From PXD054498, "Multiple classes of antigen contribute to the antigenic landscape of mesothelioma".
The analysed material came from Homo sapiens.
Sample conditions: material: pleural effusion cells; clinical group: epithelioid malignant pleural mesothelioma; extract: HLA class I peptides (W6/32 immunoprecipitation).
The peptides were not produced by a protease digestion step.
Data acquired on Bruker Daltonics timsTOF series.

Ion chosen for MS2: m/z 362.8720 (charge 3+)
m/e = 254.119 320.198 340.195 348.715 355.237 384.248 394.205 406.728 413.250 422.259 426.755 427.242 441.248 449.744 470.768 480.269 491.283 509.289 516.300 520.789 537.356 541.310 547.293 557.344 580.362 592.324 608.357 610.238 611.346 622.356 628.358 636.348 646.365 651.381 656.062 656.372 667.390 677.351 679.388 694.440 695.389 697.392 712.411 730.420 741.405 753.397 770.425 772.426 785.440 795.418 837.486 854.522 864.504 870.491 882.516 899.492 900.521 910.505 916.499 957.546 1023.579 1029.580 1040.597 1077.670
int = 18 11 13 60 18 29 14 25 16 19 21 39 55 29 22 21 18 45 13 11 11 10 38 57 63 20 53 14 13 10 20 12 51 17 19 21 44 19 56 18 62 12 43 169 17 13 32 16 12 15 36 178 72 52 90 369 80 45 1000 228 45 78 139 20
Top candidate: GINRVRVSW
Chance of being right: 95%
Not ruled out: none
Formula: C48H79N17O12; Matched intensity: 46%; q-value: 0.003; Source protein: Glutamate-rich WD repeat-containing protein 1 (GRWD1, Q9BQ67); Taxon: Homo sapiens; Measured neutral mass: 1085.594 Da
Interpreted peaks: 340.195 b6-NH3^2+, 348.715 b6^2+, 355.237 int VRV, 413.250 a4, 441.248 b4, 449.744 y7-H2O^2+, 547.293 y4, 628.358 y5-H2O, 646.365 y5, 679.388 b6-NH3, 785.440 y6-NH3, 854.522 a8, 864.504 b8-H2O, 882.516 b8, 916.499 y7, 1029.580 y8